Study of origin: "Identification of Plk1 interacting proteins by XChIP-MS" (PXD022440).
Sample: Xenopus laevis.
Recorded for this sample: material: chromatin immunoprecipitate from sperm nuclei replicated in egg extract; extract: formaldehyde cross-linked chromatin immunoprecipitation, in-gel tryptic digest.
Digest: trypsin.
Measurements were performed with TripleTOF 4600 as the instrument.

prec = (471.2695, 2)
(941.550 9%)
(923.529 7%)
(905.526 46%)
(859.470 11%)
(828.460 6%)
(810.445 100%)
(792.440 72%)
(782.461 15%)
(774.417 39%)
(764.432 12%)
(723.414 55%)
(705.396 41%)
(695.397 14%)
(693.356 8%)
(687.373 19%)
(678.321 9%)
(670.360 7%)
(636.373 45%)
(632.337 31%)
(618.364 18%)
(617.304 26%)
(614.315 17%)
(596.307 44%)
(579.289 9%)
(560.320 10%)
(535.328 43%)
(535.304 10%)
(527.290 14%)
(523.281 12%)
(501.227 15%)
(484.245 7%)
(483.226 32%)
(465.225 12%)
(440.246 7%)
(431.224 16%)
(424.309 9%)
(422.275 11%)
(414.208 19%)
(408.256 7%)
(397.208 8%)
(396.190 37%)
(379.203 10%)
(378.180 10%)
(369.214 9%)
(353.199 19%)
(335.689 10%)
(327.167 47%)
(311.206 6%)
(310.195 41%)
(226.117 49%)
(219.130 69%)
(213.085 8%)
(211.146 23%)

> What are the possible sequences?
  LPVPQTSSI | 0.99

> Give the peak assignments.
b2 at 211.146, y2 at 219.130, internal-PQT at 327.167, b5 at 535.328, y6-H2O at 614.315, b6-H2O at 618.364, y6 at 632.337, b6 at 636.373, b7-H2O at 705.396, b7 at 723.414, b8-H2O at 792.440, b8 at 810.445, y8 at 828.460

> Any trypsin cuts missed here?
It has none.

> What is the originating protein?
Delta-1-pyrroline-5-carboxylate synthase (aldh18a1.L, A0A8J1L4D8), residues 820 to 828; it is shared, with other genes numbering 1.

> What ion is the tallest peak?
It is b8 at m/z 810.445: the first 8 residues (LPVPQTSS), charge 1+.